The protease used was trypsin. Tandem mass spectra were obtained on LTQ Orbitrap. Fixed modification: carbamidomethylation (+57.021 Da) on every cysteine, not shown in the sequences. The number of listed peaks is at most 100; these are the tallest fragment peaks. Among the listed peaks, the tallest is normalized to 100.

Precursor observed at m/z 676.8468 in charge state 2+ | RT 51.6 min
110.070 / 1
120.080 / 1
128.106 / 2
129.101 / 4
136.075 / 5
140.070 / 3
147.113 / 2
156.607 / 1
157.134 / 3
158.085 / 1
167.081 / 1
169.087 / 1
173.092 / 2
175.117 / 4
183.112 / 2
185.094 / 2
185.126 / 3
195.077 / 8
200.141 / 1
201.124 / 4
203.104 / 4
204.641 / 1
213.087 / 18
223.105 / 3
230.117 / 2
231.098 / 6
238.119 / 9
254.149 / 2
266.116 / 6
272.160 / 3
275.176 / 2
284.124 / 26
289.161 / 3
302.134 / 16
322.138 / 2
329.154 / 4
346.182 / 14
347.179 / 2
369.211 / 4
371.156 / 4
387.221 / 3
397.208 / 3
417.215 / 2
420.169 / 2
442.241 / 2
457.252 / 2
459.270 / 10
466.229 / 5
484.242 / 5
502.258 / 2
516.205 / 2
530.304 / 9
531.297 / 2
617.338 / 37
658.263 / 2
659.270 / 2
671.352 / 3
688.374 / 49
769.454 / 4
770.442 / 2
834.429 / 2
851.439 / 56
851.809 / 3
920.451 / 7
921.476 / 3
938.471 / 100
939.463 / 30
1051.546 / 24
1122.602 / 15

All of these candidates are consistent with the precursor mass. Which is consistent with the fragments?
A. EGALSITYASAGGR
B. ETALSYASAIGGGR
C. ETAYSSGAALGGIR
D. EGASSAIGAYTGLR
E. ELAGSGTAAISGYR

Candidate B.

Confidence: 99%
Peak assignments: 136.075 imm. Y | 173.092 int TA | 175.117 y1 | 183.112 int LS-H2O | 201.124 int LS | 203.104 a2 | 213.087 b2-H2O | 231.098 b2 | 254.149 int ALS-H2O | 272.160 int ALS | 284.124 b3-H2O | 289.161 y3 | 302.134 b3 | 322.138 int SYA | 329.154 y4-NH3 | 346.182 y4 | 397.208 b4-H2O | 417.215 y9-H2O++ | 442.241 y5-NH3 | 459.270 y5 | 484.242 b5-H2O | 502.258 b5 | 530.304 y6 | 617.338 y7 | 671.352 y8-NH3 | 688.374 y8 | 851.439 y9 | 920.451 y10-H2O | 938.471 y10 | 1051.546 y11 | 1122.602 y12